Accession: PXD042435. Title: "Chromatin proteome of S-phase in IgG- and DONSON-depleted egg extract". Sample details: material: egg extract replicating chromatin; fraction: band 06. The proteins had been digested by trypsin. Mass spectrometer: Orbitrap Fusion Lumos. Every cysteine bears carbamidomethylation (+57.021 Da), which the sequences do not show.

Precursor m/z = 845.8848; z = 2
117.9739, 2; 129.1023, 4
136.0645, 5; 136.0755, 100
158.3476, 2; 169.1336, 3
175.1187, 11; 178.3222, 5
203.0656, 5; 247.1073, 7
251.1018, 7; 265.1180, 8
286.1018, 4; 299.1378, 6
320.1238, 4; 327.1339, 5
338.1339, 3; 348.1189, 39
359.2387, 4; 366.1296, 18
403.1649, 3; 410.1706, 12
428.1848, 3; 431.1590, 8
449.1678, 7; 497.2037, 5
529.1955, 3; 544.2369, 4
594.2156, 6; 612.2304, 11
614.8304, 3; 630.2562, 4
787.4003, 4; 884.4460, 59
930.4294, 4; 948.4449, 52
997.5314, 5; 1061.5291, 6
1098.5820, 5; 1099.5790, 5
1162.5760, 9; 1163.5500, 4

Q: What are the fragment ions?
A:
imm. Y: 136.0755
y1: 175.1187
b2: 203.0656
internal YT-H2O: 247.1073
internal SY: 251.1018
internal YT: 265.1180
internal YY-CO: 299.1378
internal YY: 327.1339
a3: 338.1339
b3-H2O: 348.1189
y3: 359.2387
b3: 366.1296
internal YYT-H2O: 410.1706
internal YYT: 428.1848
b4: 529.1955
b5-H2O: 612.2304
y8-CH4SO: 884.4460
y8-H2O: 930.4294
y8: 948.4449
y9-CH4SO: 997.5314
y9: 1061.5291
y10-CH4SO: 1098.5820
y10-CH4SO isotope: 1099.5790
y10: 1162.5760

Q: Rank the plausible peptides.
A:
#1 DSYYTIPSM(+15.99)EELAR	99%

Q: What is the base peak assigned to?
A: The ion at m/z 136.0755 is imm. Y, corresponding to the immonium ion of tyrosine.